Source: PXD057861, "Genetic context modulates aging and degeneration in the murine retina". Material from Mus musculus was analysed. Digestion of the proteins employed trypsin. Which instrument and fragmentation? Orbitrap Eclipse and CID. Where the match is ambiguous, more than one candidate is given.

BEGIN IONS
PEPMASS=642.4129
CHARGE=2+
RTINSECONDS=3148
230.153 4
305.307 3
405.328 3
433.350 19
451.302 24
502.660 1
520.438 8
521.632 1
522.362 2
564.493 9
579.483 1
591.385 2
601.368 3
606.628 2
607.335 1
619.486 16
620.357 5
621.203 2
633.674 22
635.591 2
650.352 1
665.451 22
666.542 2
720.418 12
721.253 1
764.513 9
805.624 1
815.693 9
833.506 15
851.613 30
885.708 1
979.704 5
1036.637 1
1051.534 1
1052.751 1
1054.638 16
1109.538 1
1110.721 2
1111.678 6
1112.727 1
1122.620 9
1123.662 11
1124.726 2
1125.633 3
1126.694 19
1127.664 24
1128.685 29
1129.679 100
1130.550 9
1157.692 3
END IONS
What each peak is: 764.513 y4 | 607.335 b4 | 720.418 b5 +L | 833.506 b6 +L
Possible sequences: {"(+304.21)-GTGSLLK(+304.21)": 0.80, "(+304.21)-SVAGTLK(+304.21)": 0.15}
The fragments do not clearly separate these candidates.
Observed mass: 1282.811 Da